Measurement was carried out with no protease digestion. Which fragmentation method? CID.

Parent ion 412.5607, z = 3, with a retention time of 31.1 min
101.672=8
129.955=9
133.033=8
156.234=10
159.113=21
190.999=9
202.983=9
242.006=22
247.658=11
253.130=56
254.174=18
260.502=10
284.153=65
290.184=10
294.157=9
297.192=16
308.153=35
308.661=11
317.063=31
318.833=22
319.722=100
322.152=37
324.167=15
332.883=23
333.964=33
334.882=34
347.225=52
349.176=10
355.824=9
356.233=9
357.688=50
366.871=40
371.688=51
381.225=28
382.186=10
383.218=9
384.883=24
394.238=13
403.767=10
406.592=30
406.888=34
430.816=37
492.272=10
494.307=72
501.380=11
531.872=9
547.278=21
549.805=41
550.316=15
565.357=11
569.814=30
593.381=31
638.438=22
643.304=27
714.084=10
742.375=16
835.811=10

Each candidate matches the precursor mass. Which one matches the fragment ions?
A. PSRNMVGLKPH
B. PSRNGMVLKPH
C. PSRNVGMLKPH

It is B, PSRNGMVLKPH. Matched b and y ions stand at 8 for A, 12 for B and 8 for C.

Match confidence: confident
Marked peaks:
494.307,y4
253.130,y2
371.688,b7++
322.152,b6++
406.888,prec-NH3+++
593.381,y5
569.814,y10++
381.225,y3
643.304,b6
742.375,b7
297.192,y5++
324.167,b3-NH3
247.658,y4++
492.272,b9++